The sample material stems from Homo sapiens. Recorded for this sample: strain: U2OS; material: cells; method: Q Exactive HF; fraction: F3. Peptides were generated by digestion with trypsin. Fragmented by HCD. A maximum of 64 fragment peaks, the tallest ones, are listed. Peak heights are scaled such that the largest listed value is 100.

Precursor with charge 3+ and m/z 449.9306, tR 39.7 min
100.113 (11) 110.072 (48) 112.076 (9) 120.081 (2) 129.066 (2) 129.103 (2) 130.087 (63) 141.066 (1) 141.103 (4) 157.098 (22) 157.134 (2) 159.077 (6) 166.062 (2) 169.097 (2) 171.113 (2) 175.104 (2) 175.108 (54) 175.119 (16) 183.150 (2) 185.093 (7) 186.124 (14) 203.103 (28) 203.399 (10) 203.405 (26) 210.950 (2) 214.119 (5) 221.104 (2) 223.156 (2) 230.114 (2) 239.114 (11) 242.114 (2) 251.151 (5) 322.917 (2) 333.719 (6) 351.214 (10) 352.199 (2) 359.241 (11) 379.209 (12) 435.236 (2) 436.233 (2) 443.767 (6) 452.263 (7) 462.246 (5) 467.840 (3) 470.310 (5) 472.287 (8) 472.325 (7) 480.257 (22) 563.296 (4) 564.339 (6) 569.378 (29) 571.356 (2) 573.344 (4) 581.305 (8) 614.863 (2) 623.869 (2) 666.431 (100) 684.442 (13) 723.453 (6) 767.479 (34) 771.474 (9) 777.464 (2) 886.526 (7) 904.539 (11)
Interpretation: TTGALHTPPIALR, probability 0.99
PTMs: none
Chemical formula: C60H102N18O17
Monoisotopic mass: 1346.7670 Da
Precursor mass error: +2.2 ppm
Matched intensity: 61%
Backbone bonds with an ion: 9 of 12
Source protein: DNA damage-induced apoptosis suppressor protein (DDIAS, Q8IXT1)
Residues: 468-480
Taxon: Homo sapiens
Neutral mass: 1346.770 Da
Peak annotations:
imm H: 110.072
int GA: 129.066
int TG-H2O: 141.066
int TG: 159.077
a_2: 175.108
y_1: 175.119
b_2-H2O: 185.093
b_2: 203.103
int HT-H2O: 221.104
int LH-CO: 223.156
int TGA: 230.114
int HT: 239.114
b_3-H2O: 242.114
int LH: 251.151
y_6^2+: 333.719
int LHT: 352.199
y_3: 359.241
int GALH: 379.209
y_8-H2O^2+: 443.767
y_4: 472.325
b_6-H2O: 563.296
y_11-H2O^2+: 564.339
y_5: 569.378
y_11^2+: 573.344
b_6: 581.305
y_12-H2O^2+: 614.863
y_12^2+: 623.869
y_6: 666.431
y_7: 767.479
y_8-H2O: 886.526
y_8: 904.539